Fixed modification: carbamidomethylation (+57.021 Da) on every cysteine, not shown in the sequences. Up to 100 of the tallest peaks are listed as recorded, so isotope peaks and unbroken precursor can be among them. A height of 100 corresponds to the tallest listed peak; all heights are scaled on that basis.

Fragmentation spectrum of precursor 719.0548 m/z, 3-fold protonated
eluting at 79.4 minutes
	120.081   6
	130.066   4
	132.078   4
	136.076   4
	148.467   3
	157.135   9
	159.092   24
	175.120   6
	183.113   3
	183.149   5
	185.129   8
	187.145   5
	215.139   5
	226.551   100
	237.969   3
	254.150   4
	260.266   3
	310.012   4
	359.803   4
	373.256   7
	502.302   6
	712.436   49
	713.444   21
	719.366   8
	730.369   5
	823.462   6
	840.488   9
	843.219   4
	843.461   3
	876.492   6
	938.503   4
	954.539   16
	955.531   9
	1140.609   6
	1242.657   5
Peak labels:
m/z 175.120: y1 +R
m/z 373.256: y3 +VV
m/z 502.302: y4 +E
m/z 712.436: y6 +PI
m/z 840.488: y7 +Q
m/z 954.539: y8 +N
m/z 1140.609: y9 +W
m/z 185.129: b2 +IA
m/z 730.369: b9
m/z 843.461: b10 +L
m/z 823.462: y7-NH3
m/z 254.150: b3-H2O
m/z 157.135: a2
m/z 159.092: immonium W
m/z 713.444: y6 iso1
Call: IASSSVGGALATWNQPIEVVR
Assignment confidence: 99%
Error: -0.3 ppm | Intensity explained: 48% | Backbone bonds with an ion: 10 of 20 | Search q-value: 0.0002

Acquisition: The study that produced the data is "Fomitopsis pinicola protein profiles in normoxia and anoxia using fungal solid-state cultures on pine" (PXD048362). Sample source (organism): Fomitopsis pinicola. enzyme=trypsin. Tandem mass spectra were obtained on Orbitrap Exploris 480.